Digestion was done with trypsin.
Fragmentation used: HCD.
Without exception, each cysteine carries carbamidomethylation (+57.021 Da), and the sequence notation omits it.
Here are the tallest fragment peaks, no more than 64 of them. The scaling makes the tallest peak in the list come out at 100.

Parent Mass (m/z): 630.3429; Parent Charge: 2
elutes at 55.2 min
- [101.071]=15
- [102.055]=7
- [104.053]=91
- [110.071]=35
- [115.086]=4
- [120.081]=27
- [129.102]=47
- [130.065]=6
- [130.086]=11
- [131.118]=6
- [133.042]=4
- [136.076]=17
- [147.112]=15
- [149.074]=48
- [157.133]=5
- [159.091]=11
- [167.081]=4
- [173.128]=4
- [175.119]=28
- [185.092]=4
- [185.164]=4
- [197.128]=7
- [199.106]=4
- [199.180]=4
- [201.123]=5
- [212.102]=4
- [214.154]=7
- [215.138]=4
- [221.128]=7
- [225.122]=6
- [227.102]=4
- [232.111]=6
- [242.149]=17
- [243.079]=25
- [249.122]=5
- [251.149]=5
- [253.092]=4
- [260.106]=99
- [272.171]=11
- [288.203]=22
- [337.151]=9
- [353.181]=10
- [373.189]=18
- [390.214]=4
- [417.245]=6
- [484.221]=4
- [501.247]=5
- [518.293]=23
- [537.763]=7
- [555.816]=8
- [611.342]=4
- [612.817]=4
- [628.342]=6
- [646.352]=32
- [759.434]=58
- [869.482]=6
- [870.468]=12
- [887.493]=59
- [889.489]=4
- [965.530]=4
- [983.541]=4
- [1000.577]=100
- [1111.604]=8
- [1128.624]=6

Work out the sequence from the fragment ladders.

From precursor m/z 630.3429 and charge 2+, the neutral mass comes to 1258.671 Da.

y-ion series, C-terminus onward, starting at 19.018 (water plus a proton):
y1 175.119: +156.101 = R
y2 288.203: +113.084 = L/I
y3 417.245: +129.042 = E
y4 518.293: +101.048 = T
y5 646.352: +128.059 = Q
y6 759.434: +113.082 = L/I
y7 887.493: +128.059 = Q
y8 1000.577: +113.084 = L/I
Interval from the last y ion to the full peptide (MH+): 259.10 = perhaps C(+57.02) + V, or M + Q (order unknown)

b ions: N-terminus first, starting mass one proton (1.007):
b2 260.106: +259.099 = perhaps C(+57.02) + V, or M + Q (order unknown)
b3 373.189: +113.083 = L/I
b4 501.247: +128.058 = Q

Sequence with mass gaps: {259.099}LQLQTELR. Mass does not tell L from I, so L stands for either.

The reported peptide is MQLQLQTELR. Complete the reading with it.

259.099 Da is MQ, whose residues add up to 259.099.
The whole peptide comes to 1258.670 Da, against 1258.671 measured.

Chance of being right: 0.99
Interpreted peaks: 101.071 immonium Q, 102.055 immonium E, 104.053 immonium M, 175.119 y1, 214.154 int QL-CO, 232.111 a2, 242.149 int QL, 243.079 b2-NH3, 260.106 b2, 288.203 y2, 373.189 b3, 417.245 y3, 484.221 b4-NH3, 501.247 b4, 518.293 y4, 555.816 y9-H2O^2, 628.342 y5-H2O, 646.352 y5, 759.434 y6, 869.482 y7-H2O, 870.468 y7-NH3, 887.493 y7, 1000.577 y8, 1111.604 y9-NH3